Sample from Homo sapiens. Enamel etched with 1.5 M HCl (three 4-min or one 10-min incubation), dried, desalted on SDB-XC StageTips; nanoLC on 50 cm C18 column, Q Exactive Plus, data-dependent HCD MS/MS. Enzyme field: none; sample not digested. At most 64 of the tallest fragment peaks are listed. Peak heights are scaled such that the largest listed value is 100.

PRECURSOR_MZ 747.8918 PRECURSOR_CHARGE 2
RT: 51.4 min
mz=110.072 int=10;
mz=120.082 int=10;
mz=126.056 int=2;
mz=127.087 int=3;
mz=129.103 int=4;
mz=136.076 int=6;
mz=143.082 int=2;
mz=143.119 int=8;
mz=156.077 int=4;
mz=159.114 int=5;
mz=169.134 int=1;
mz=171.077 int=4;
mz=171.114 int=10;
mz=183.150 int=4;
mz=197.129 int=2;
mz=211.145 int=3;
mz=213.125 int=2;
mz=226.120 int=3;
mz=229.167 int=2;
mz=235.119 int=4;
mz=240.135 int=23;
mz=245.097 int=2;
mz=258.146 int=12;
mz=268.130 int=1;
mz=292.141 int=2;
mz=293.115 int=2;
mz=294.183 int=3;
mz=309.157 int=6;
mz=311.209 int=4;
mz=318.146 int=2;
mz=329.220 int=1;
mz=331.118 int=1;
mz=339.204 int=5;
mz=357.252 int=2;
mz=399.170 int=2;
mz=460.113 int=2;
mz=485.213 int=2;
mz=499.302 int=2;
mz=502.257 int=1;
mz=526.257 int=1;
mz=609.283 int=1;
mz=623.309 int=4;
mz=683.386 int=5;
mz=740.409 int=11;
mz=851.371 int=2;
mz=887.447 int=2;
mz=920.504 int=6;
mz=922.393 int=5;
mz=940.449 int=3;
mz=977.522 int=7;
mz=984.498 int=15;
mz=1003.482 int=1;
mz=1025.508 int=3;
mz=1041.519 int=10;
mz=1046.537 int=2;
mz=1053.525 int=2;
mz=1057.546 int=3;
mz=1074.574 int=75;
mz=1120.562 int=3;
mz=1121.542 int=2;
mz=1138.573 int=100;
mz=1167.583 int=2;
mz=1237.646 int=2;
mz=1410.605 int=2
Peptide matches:
1. GISVPGPM(+15.99)GPSGPRGL, probability 99%
Monoisotopic mass: 1493.7660 Da; Bonds covered: 9 of 15; Protein: Collagen alpha-1(I) chain (COL1A1, P02452); Protein's organism: Homo sapiens; Measured neutral mass: 1493.769 Da
Peaks accounted for: y12 at 1138.57, y12-CH4SO at 1074.57, b3-H2O at 240.14, y10 at 984.50, b3 at 258.15, y8 at 740.41, b2 at 171.11, y11 at 1041.52, a2 at 143.12, y11-CH4SO at 977.52, y10-CH4SO at 920.50, b4-H2O at 339.20, y7 at 683.39, y12-H2O at 1120.56, int PGPM(+15.99) at 399.17, y5 at 499.30, y13 at 1237.65, y12-NH3 at 1121.54, int VP at 197.13, int PM(+15.99) at 245.10, y9 at 887.45, int VP-CO at 169.13